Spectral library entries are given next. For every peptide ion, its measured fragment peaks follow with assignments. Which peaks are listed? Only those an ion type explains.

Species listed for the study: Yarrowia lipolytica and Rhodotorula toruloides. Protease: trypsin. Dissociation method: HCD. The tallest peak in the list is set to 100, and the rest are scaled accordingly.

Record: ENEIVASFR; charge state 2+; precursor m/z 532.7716
- 120.080 = 2 (Imm-F)
- 175.118 = 6 (y1)
- 216.097 = 2 (a2)
- 226.082 = 14 (b2-H2O)
- 227.065 = 2 (b2-NH3)
- 244.092 = 10 (b2)
- 322.187 = 4 (y2)
- 355.125 = 35 (b3-H2O)
- 373.135 = 17 (b3)
- 409.220 = 17 (y3)
- 468.210 = 19 (b4-H2O)
- 469.197 = 3 (b4-NH3)
- 480.257 = 65 (y4)
- 486.220 = 3 (b4)
- 567.278 = 4 (b5-H2O)
- 579.325 = 100 (y5)
- 692.409 = 33 (y6)
- 821.452 = 27 (y7)
Probability correct: 99%